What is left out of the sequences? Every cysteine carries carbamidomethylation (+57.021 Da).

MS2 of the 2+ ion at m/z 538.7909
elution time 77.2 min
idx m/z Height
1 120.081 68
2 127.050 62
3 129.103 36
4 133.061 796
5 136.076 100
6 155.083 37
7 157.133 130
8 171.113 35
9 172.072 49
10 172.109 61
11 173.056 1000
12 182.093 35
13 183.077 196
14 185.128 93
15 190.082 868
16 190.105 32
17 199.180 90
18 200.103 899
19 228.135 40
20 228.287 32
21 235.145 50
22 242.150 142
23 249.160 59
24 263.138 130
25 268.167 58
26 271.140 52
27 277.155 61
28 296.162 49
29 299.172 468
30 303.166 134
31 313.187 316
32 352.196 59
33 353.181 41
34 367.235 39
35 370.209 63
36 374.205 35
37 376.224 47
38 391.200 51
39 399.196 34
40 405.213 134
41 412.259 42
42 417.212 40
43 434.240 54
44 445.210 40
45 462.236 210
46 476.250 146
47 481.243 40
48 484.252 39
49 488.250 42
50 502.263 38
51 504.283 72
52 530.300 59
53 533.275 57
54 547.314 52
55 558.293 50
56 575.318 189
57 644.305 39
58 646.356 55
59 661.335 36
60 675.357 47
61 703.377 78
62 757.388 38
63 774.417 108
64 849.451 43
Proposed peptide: AQVYIQAIGN - 0.99
Molecular formula: C48H77N13O15
Calculated mass: 1075.5662 Da
Share of listed intensity explained: 85%
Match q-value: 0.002
Cleavage: one end was not made by the enzyme
Residues the ladder does not order: A1-Q2
Fragment matches: 173.056 -> y2-NH3, 200.103 -> b2, 190.082 -> y2, 133.061 -> y1, 299.172 -> b3, 313.187 -> internal-IQA, 462.236 -> b4, 183.077 -> b2-NH3, 575.318 -> b5, 476.250 -> internal-YIQA, 242.150 -> internal-IQ, 405.213 -> internal-YIQ, 303.166 -> y3, 263.138 -> internal-VY, 157.133 -> internal-AI-CO, 774.417 -> b7, 136.076 -> Imm-Y, 185.128 -> internal-AI, 703.377 -> b6, 504.283 -> internal-QVYI, 370.209 -> internal-QAIG, 172.109 -> a2, 277.155 -> internal-YI, 249.160 -> internal-YI-CO, 434.240 -> a4, 391.200 -> internal-QVY, 235.145 -> internal-VY-CO, 558.293 -> b5-NH3, 172.072 -> y2-H2O, 376.224 -> internal-VYI, 445.210 -> b4-NH3, 228.135 -> internal-QV, 502.263 -> y5, 757.388 -> b7-NH3, 374.205 -> y4, 171.113 -> internal-IG, 182.093 -> b2-H2O

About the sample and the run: Biological source: Bombyx mori. Proteins were subjected to digestion with trypsin. Setup: Orbitrap Exploris 480, HCD.